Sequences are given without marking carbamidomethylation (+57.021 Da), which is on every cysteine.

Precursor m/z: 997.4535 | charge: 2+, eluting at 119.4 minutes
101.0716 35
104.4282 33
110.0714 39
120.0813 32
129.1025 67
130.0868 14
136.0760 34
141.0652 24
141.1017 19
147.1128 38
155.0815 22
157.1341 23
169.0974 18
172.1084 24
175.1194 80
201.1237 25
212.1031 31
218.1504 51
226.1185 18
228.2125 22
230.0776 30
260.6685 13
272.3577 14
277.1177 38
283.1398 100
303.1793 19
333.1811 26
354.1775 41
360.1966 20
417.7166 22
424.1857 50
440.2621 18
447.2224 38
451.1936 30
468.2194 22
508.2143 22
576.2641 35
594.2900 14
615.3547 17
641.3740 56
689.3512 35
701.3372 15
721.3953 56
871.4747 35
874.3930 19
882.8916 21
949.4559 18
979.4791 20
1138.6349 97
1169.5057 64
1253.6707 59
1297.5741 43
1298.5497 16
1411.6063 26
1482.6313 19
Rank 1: ASAPGQANGAGYMEIENDAK
Confidence: 99%
Modifications: none
Monoisotopic mass: 1992.8847 Da
Precursor error: +3.9 ppm
Bonds covered: 11 of 19
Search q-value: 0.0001
From protein: PF04314 family protein (L490_5089, A0ABR4RFT4)
Organism: Bordetella bronchiseptica
Measured neutral mass: 1992.892 Da
Stretches of unproven order: A1-A3, P4-Q6, G9-A10, G11-E14
Labelled peaks: imm(Q) 101.07, y1-H2O 129.10, y1-NH3 130.09, imm(Y) 136.08, b2-H2O 141.07, y1 147.11, y2-NH3 201.12, b3-H2O 212.10, y2 218.15, APG internal 226.12, PGQ internal 283.14, y3 333.18, APGQ internal 354.18, y4 447.22, PGQAN internal 468.22, y5 576.26, y6 689.35, y17-NH3++ 874.39, y17++ 882.89, y10 1169.51, y12 1297.57, y13 1411.61, y14 1482.63

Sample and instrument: The sample analysed here came from Bordetella bronchiseptica. The protease used was trypsin. The mass spectrometer used for acquisition was Q Exactive.